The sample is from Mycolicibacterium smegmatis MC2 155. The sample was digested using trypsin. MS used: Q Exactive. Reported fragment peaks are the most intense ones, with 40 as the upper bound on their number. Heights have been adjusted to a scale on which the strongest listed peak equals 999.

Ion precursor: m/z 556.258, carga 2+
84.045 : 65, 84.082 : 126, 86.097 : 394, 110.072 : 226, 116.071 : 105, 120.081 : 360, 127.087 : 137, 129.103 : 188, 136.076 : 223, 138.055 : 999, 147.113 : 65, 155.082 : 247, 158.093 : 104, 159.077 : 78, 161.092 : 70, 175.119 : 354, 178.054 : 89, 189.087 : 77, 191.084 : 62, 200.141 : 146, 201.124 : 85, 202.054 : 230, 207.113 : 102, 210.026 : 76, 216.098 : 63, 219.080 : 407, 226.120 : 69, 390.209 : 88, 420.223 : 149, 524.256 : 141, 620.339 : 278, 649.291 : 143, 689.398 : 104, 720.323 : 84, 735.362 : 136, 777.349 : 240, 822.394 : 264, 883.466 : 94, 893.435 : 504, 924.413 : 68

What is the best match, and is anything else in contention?
#1 AM(ox)ASDSISSAR (high)

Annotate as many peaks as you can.
mz,ion
86.097,imm L/I
155.082,b2-CH4SO
158.093,y1-NH3
175.119,y1
191.084,a2
219.080,b2
226.120,b3-CH4SO
420.223,y4
524.256,precursor-CH4SO 2+
620.339,y6
735.362,y7
822.394,y8
893.435,y9